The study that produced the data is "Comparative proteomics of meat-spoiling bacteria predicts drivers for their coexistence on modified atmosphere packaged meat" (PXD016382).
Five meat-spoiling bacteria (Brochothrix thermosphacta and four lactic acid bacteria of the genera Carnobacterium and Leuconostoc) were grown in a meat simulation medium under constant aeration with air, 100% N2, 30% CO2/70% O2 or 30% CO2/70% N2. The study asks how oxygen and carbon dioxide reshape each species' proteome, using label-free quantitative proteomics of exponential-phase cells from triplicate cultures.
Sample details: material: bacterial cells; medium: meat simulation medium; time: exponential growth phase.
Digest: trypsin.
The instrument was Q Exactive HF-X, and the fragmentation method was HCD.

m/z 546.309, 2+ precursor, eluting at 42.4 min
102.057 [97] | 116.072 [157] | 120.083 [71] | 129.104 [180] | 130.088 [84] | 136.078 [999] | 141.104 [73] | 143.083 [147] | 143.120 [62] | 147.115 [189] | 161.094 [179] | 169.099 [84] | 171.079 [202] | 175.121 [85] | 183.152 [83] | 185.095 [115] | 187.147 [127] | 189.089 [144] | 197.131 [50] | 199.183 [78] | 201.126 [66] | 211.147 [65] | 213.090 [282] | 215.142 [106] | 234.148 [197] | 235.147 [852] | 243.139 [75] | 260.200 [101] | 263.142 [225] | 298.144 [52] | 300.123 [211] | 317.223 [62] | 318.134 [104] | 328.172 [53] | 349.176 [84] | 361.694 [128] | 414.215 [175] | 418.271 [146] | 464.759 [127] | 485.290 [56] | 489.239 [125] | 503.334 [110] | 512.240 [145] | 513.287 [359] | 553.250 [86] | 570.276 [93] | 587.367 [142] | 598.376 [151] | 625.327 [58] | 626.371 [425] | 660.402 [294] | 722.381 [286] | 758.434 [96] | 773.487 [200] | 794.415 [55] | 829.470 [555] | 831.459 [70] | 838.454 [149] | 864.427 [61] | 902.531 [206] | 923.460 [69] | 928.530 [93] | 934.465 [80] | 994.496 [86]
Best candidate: YVAGNPMVLK (99%)
Chemical formula: C50H82N12O13S; Calculated mass: 1090.5845 Da; Matched intensity: 34%; Observed mass: 1090.603 Da; Order not shown by the fragments: Y1-V2, G4-N5, P6-V8
Labelled peaks:
102.057 [97] [?] | 116.072 [157] [?] | 120.083 [71] [?] | 129.104 [180] [y1-H2O] | 130.088 [84] [y1-NH3] | 136.078 [999] [immonium Y] | 141.104 [73] [?] | 143.083 [147] [?] | 143.120 [62] [?] | 147.115 [189] [y1] | 161.094 [179] [?] | 169.099 [84] [?] | 171.079 [202] [?] | 175.121 [85] [?] | 183.152 [83] [?] | 185.095 [115] [?] | 187.147 [127] [?] | 189.089 [144] [?] | 197.131 [50] [?] | 199.183 [78] [?] | 201.126 [66] [?] | 211.147 [65] [?] | 213.090 [282] [?] | 215.142 [106] [?] | 234.148 [197] [?] | 235.147 [852] [a2] | 243.139 [75] [?] | 260.200 [101] [y2] | 263.142 [225] [b2] | 298.144 [52] [?] | 300.123 [211] [?] | 317.223 [62] [?] | 318.134 [104] [?] | 328.172 [53] [int(PMV)] | 349.176 [84] [?] | 361.694 [128] [?] | 414.215 [175] [?] | 418.271 [146] [?] | 464.759 [127] [?] | 485.290 [56] [?] | 489.239 [125] [?] | 503.334 [110] [?] | 512.240 [145] [?] | 513.287 [359] [?] | 553.250 [86] [?] | 570.276 [93] [?] | 587.367 [142] [y5] | 598.376 [151] [?] | 625.327 [58] [?] | 626.371 [425] [?] | 660.402 [294] [?] | 722.381 [286] [?] | 758.434 [96] [y7] | 773.487 [200] [?] | 794.415 [55] [?] | 829.470 [555] [y8] | 831.459 [70] [?] | 838.454 [149] [?] | 864.427 [61] [?] | 902.531 [206] [?] | 923.460 [69] [?] | 928.530 [93] [?] | 934.465 [80] [?] | 994.496 [86] [?]